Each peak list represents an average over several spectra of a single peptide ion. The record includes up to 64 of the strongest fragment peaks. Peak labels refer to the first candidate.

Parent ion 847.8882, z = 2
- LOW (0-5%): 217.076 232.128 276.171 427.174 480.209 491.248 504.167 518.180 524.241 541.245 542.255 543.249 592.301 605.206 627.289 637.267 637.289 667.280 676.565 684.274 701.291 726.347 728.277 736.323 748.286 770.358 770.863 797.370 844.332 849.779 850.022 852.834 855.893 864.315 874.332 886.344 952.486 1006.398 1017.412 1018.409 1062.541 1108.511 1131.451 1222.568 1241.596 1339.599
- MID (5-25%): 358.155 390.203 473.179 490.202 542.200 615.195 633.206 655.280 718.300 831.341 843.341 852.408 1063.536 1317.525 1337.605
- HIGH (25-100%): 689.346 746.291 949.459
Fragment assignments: 390.20 (y4) | 491.25 (y5 +T) | 592.30 (y6 +T) | 689.35 (y7 +P) | 852.41 (y8 +Y) | 949.46 (y9 +P) | 1062.54 (y10 +L) | 1222.57 (y11 +C[Carbamidomethyl]) | 1337.61 (y12 +D) | 358.16 (b3 +DEI) | 473.18 (b4 +D) | 633.21 (b5 +C[Carbamidomethyl]) | 746.29 (b6 +L) | 843.34 (b7 +P) | 1006.40 (b8 +Y) | 615.20 (b5-H2O) | 728.28 (b6-H2O) | 217.08 (a2) | 605.21 (a5) | 718.30 (a6) | 518.18 (internal EIDC[Carbamidomethyl]) | 844.33 (b7+i)
Rank 1: DEIDC[Carbamidomethyl]LPYPTTGGTR
How sure: 99%
Modified residues: carbamidomethylation on C5
Chemical formula: C71H111N19O27S
Monoisotopic mass: 1693.7618 Da
Matched intensity: 64%
Cleavages seen: 9 of 14
Order not fixed by the main ion series: D1-I3, G12-R15

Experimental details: Biological source: Zea mays. Peptide fragmentation: CID.